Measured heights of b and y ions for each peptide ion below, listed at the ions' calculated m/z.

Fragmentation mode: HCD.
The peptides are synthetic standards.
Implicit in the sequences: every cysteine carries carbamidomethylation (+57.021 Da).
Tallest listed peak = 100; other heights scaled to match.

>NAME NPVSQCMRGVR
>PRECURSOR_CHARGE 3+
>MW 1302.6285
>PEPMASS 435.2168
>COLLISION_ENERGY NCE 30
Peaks
175.119|20 y1, 212.103|5 b2, 244.159|2 y4++, 274.187|1 y2, 309.679|6 y5++, 311.171|2 b3,
331.209|5 y3, 389.694|35 y6++, 453.723|27 y7++, 497.239|100 y8++, 546.774|56 y9++, 595.300|13 y10++

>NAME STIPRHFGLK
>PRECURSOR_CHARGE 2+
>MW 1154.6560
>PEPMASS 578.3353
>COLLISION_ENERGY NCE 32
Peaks
147.113|43 y1, 189.087|30 b2, 260.197|11 y2, 317.218|12 y3, 420.230|5 b7++, 427.753|54 y7++,
448.741|30 b8++, 464.287|13 y4, 484.295|23 y8++, 505.283|13 b9++, 534.819|4 y9++, 555.325|10 b5,
601.346|5 y5, 692.384|16 b6, 757.447|5 y6, 839.452|9 b7, 854.500|100 y7, 896.474|21 b8,
967.584|10 y8, 1009.558|22 b9

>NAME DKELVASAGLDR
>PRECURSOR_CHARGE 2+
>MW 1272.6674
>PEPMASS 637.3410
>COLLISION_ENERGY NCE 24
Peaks
175.119|9 y1, 244.129|22 b2, 290.146|2 y2, 345.182|2 y7++, 373.172|28 b3, 403.230|2 y3,
460.251|12 y4, 486.256|29 b4, 515.780|1 y10++, 531.289|11 y5, 550.285|1 b11++, 579.828|24 y11++,
585.324|35 b5, 618.321|38 y6, 656.361|14 b6, 689.358|100 y7, 743.393|4 b7, 788.426|62 y8,
814.430|4 b8, 871.452|1 b9, 901.510|41 y9, 984.536|1 b10, 1030.553|45 y10, 1099.563|4 b11

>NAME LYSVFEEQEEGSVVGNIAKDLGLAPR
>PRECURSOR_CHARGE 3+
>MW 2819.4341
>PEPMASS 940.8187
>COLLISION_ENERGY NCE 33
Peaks
175.119|44 y1, 272.172|62 y2, 277.155|75 b2, 343.209|27 y3, 364.187|60 b3, 513.314|25 y5,
612.857|22 y12++, 626.398|36 y6, 662.391|20 y13++, 711.925|14 y14++, 741.425|28 y7, 755.441|20 y15++,
783.952|32 y16++, 848.473|42 y17++, 912.994|49 y18++, 977.024|56 y19++, 1041.545|62 y20++, 1106.066|71 y21++,
1179.600|100 y22++, 1224.706|61 y12, 1229.135|21 y23++, 1272.651|70 y24++, 1323.774|32 y13

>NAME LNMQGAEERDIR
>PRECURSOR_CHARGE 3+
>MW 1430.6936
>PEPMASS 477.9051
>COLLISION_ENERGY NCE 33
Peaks
175.119|10 y1, 228.134|19 b2, 280.169|2 y4++, 288.203|100 y2, 344.690|6 y5++, 359.175|4 b3,
403.230|1 y3, 409.212|1 y6++, 444.730|2 y7++, 473.241|26 y8++, 487.233|1 b4, 537.270|16 y9++,
559.331|1 y4, 602.791|42 y10++, 659.812|35 y11++, 688.374|1 y5, 817.416|1 y6, 945.475|1 y8,
1073.533|1 y9, 1144.505|1 b10

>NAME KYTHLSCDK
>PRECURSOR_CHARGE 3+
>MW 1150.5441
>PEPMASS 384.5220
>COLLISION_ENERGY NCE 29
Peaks
147.113|23 y1, 262.140|21 y2, 265.640|4 b4++, 365.698|3 b6++, 380.176|87 y6++, 422.170|24 y3,
430.700|28 y7++, 503.227|16 b8++, 509.202|100 y4, 512.232|62 y8++, 530.272|25 b4, 622.286|65 y5,
759.345|24 y6, 860.393|4 y7

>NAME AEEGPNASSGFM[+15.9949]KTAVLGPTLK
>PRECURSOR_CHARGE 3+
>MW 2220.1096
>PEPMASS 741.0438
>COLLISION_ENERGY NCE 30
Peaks
147.113|10 y1, 201.087|100 b2, 260.197|6 y2, 330.130|13 b3, 387.151|7 b4, 458.297|13 y4,
514.329|4 y10++, 515.319|40 y5, 587.847|6 y11++, 598.247|2 b6, 628.403|30 y6, 661.381|5 y12++,
669.284|5 b7, 689.892|11 y13++, 712.312|2 b14++, 727.471|21 y7, 733.408|22 y14++, 776.924|60 y15++,
798.508|19 y8, 812.442|34 y16++, 869.464|14 y17++, 899.556|17 y9, 917.990|55 y18++, 946.501|71 y19++,
1011.022|38 y20++, 1027.651|7 y10, 1378.776|4 y13, 1465.808|2 y14, 1552.840|3 y15

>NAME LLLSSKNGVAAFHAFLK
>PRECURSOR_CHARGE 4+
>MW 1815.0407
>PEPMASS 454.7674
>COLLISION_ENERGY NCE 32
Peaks
147.113|57 y1, 227.175|100 b2, 260.197|19 y2, 308.184|30 y5++, 381.719|18 y6++, 407.265|18 y3,
417.237|14 y7++, 434.915|11 y12+++, 452.756|40 y8++, 463.926|24 y13+++, 478.302|33 y4, 492.937|70 y14+++,
530.631|74 y15+++, 530.801|9 y10++, 568.326|17 y16+++, 587.822|12 y11++, 615.361|47 y5, 651.870|22 y12++,
695.385|33 y13++, 738.902|64 y14++, 762.430|36 y6, 795.444|17 y15++, 833.467|30 y7, 904.504|53 y8,
1060.594|10 y10